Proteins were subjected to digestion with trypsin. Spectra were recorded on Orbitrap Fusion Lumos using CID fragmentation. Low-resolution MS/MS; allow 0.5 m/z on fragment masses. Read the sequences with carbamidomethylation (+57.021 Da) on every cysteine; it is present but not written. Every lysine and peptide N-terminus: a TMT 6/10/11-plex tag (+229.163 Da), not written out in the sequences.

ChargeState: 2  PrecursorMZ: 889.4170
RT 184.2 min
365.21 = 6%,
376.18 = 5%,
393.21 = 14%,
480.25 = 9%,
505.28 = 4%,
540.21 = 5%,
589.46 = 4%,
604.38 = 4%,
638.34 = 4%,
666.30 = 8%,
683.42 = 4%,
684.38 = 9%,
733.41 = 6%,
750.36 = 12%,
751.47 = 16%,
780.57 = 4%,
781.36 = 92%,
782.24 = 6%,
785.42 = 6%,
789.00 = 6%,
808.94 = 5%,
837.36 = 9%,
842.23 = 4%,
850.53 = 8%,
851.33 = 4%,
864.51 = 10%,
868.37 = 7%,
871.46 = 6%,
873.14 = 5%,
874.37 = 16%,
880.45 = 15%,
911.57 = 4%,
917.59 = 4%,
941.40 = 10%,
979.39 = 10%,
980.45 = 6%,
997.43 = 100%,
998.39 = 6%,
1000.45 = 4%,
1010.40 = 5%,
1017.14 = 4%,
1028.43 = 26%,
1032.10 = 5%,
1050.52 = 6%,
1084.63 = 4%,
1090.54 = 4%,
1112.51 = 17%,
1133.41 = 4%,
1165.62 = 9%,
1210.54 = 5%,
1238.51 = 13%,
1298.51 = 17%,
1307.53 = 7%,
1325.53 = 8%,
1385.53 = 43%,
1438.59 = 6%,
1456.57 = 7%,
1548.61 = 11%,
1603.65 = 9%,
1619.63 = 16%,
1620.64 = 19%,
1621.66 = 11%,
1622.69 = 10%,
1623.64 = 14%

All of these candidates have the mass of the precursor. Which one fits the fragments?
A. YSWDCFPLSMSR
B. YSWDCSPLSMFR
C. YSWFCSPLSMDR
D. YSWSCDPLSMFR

B; YSWDCSPLSMFR.

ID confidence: 0.99
Fragment ions: a1 = 365.21, b1 = 393.21, b2 = 480.25, y4 = 540.21, a3 = 638.34, b3 = 666.30, y11-H2O^2 = 684.38, y6-NH3 = 733.41, y6 = 750.36, b4 = 781.36, b4 M+1 = 782.24, y7 = 837.36, precursor-H2O^2 = 880.45, b5 = 941.40, y8-H2O = 979.39, y8 = 997.43, y8 M+1 = 998.39, a6 = 1000.45, b6-H2O = 1010.40, b6 = 1028.43, y9 = 1112.51, a8 = 1210.54, b8 = 1238.51, y10 = 1298.51, b9-H2O = 1307.53, b9 = 1325.53, y11 = 1385.53, b10-H2O = 1438.59, b10 = 1456.57, b11 = 1603.65